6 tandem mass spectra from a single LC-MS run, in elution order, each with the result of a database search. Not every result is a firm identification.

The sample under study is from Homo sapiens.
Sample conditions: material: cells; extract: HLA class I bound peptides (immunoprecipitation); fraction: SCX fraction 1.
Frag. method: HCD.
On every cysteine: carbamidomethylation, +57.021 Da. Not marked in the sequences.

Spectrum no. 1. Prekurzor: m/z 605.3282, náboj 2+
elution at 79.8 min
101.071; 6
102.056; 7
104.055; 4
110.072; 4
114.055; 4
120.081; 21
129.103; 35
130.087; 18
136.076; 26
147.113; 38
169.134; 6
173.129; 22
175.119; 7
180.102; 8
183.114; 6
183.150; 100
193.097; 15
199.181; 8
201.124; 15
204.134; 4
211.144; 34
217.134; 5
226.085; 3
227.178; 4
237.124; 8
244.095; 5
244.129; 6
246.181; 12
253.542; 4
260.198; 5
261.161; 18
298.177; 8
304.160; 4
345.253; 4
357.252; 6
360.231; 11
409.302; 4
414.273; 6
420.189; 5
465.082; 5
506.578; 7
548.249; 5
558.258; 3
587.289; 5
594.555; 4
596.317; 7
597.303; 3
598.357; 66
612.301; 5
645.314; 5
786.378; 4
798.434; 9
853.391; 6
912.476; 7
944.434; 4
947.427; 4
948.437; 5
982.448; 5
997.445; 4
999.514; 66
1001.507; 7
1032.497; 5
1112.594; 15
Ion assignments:
129.10: y1-H2O+
130.09: y1-NH3+
147.11: y1+
173.13: int(LS-CO)
183.11: int(LS-H2O)
183.15: a2+
201.12: int(LS)
211.14: b2+
260.20: y2+
298.18: b3+
357.25: y3+
414.27: y4+
596.32: precursor-H2O++
598.36: y6+
612.30: b6+
798.43: y8+
912.48: y9+
999.51: y10+
1112.59: y11+
Best match: PLSNAQ(deam)PSGPLK
ID confidence: probable
Competing matches: PLSN(deam)AQPSGPLK, unlikely
The doubt is over which residue is modified.
Modifications: deamidation on Q6; Matched intensity: 61%; Cleavages seen: 9 of 11; Organism: Homo sapiens

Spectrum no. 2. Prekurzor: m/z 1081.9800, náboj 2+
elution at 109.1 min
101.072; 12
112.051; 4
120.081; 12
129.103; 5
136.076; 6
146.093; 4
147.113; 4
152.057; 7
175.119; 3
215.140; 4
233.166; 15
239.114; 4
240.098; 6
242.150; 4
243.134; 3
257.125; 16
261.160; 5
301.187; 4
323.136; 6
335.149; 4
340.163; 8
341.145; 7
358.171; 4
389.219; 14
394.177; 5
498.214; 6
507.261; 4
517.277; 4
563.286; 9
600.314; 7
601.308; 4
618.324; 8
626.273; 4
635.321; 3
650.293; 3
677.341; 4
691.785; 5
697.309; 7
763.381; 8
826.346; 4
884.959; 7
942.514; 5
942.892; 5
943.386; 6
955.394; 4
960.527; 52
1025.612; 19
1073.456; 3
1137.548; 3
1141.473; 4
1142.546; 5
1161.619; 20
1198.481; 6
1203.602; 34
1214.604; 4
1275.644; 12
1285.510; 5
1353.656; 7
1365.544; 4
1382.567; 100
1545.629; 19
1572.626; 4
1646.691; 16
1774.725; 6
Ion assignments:
101.07: Imm-Q
120.08: Imm-F
136.08: Imm-Y
175.12: y1+
233.17: a2+
242.15: int(IQ)
257.13: int(QQ)
261.16: b2+
335.15: y2+
340.16: int(QQT-H2O)
358.17: int(QQT)
389.22: b3+
498.21: y3+
517.28: b4+
600.31: b5-H2O+
618.32: b5+
626.27: y4+
691.79: y12++
697.31: y5+
763.38: b6-H2O+
826.35: y6+
942.89: y16-H2O++
943.39: y16-NH3++
955.39: y7+
1073.46: precursor-NH3++
1198.48: y10+
1285.51: y11+
1365.54: y12-NH3+
1382.57: y12+
1545.63: y13+
1646.69: y14+
1774.73: y15+
Best match: FIQQTYPSGGEEQ(deam)AQYCR
ID confidence: confident
Modifications: deamidation on Q13; Matched intensity: 56%; Cleavages seen: 14 of 17; Organism: Homo sapiens

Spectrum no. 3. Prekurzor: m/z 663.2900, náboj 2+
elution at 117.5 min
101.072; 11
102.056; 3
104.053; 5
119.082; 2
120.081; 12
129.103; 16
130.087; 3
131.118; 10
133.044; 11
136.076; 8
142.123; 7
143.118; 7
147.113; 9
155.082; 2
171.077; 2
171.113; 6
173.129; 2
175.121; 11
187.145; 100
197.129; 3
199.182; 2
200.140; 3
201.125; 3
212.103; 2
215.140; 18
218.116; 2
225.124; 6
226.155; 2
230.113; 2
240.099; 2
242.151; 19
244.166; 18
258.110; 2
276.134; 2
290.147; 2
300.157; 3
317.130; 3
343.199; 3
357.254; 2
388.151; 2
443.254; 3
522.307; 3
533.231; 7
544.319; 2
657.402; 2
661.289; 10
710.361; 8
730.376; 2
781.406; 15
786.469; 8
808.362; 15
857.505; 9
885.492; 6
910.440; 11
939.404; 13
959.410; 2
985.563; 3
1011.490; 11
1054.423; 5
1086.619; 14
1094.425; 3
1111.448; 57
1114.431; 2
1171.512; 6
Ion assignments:
101.07: Imm-Q
104.05: Imm-M
120.08: Imm-F
143.12: int(IG-CO)
171.11: int(IG)
175.12: y1+
187.15: a2+
197.13: b2-H2O+
215.14: b2+
244.17: a3+
276.13: int(FQ)
290.15: y2+
533.23: y4+
661.29: y5+
808.36: y6+
939.40: y7+
1054.42: y8+
1094.43: y9-NH3+
1111.45: y9+
Best match: TIGDMFQNQ(deam)DR
ID confidence: possible
Competing matches: TIGDMFQN(deam)QDR, possible
The doubt is over which residue is modified.
Organism: Homo sapiens

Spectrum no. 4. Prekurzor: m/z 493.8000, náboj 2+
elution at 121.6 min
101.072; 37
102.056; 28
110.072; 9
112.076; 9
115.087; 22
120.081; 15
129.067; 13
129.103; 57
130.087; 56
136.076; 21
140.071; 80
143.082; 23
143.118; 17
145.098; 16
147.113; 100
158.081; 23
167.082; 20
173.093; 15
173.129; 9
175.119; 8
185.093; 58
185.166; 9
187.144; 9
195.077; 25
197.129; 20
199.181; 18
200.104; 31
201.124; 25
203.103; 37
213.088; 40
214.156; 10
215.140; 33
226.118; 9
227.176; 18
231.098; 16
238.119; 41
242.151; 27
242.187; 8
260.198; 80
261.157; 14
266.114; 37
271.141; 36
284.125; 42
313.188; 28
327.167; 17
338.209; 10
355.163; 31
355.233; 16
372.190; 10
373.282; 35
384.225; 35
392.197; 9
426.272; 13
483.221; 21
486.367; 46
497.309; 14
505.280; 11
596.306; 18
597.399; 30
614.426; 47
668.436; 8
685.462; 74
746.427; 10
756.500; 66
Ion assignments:
101.07: Imm-Q
102.06: a1+
115.09: int(AA-CO)
129.10: y1-H2O+
130.09: y1-NH3+
143.08: int(AA)
145.10: int(TA-CO)
147.11: y1+
173.09: int(TA)
199.18: int(LI-CO)
200.10: int(AQ)
203.10: a2+
213.09: b2-H2O+
214.16: int(QL-CO)
227.18: int(LI)
231.10: b2+
242.15: int(QL)
242.19: y2-H2O+
260.20: y2+
271.14: int(AAQ)
284.13: b3-H2O+
313.19: int(AQL)
355.16: b4-H2O+
355.23: int(QLI)
372.19: int(TAAQ)
373.28: y3+
384.23: int(AAQL)
426.27: int(AQLI)
483.22: b5-H2O+
486.37: y4+
596.31: b6-H2O+
597.40: y5-NH3+
614.43: y5+
668.44: y6-NH3+
685.46: y6+
756.50: y7+
Best match: Q(deam)TAAQLILK
ID confidence: confident
Modifications: deamidation on Q1; Matched intensity: 68%; Cleavages seen: 7 of 8; Organism: Homo sapiens

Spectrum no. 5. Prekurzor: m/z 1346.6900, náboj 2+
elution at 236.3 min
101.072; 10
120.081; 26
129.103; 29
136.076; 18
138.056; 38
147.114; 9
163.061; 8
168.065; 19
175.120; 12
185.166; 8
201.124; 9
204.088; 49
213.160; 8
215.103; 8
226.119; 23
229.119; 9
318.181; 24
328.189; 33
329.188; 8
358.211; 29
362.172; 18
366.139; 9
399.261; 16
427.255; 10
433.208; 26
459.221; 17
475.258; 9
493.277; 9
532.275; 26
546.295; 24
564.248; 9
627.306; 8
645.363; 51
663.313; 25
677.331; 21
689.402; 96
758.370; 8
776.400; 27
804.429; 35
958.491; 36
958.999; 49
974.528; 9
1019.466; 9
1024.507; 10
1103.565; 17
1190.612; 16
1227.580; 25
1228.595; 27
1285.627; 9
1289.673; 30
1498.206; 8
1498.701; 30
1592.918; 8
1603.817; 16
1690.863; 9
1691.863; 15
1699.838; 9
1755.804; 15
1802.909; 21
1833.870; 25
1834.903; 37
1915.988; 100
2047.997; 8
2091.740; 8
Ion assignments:
101.07: Imm-Q
120.08: Imm-F
129.10: y1-H2O+
147.11: y1+
185.17: a2+
201.12: y2-NH3+
213.16: b2+
215.10: int(DV)
226.12: int(PQ)
229.12: int(ID)
318.18: int(VFA)
328.19: b3+
329.19: y3-NH3+
362.17: int(DVF)
399.26: a4+
427.26: b4+
433.21: int(DVFA)
459.22: int(DPVF)
475.26: int(IDVF)
493.28: y4+
645.36: b6+
689.40: y6+
776.40: b7+
804.43: y7+
958.49: y19++
959.00: y19++ isotope
974.53: y9+
1103.57: y10+
1228.60: b12-H2O+
1285.63: b13-H2O+
1289.67: y12+
1603.82: y16+
1690.86: y17+
1691.86: y17+ isotope
1699.84: b17-H2O+
1915.99: y19+
Best match: VIDVFAMPQSGTGVSVEAVDPVFQAK with an M+1 precursor
ID confidence: probable
Modifications: none; Matched intensity: 62%; Cleavages seen: 14 of 25; Organism: Homo sapiens

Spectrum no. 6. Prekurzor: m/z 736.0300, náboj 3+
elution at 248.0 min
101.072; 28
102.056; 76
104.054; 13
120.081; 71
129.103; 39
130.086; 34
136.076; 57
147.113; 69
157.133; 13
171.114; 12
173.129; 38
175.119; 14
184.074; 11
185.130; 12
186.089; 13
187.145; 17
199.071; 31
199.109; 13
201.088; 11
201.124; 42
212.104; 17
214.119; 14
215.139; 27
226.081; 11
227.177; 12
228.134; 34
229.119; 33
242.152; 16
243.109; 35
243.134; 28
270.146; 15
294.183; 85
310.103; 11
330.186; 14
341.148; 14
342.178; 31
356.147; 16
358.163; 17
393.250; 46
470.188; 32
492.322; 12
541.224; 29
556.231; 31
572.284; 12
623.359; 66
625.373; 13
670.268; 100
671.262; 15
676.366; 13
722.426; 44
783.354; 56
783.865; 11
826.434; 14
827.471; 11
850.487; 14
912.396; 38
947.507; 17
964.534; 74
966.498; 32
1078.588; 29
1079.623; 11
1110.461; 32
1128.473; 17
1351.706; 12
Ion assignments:
101.07: Imm-Q
102.06: Imm-E
104.05: Imm-M
120.08: Imm-F
129.10: y1-H2O+
130.09: y1-NH3+
147.11: y1+
187.15: int(TL-CO)
201.09: int(EA)
212.10: b2+
215.14: int(TL)
228.13: int(LN)
243.11: int(NQ)
243.13: int(EL)
294.18: y2+
330.19: int(VMV)
341.15: b3+
342.18: int(NQV)
356.15: int(PEE)
358.16: int(LED)
393.25: y3+
470.19: b4+
492.32: y4+
541.22: b5+
623.36: y5+
670.27: b6+
722.43: y6+
783.35: b7+
850.49: y7+
912.40: b8+
947.51: y8-NH3+
964.53: y8+
1110.46: b10-H2O+
1128.47: b10+
Best match: NPEEAELEDTLNQVMVVFK with an M+1 precursor
ID confidence: probable
Modifications: none; Matched intensity: 69%; Cleavages seen: 16 of 18; Organism: Homo sapiens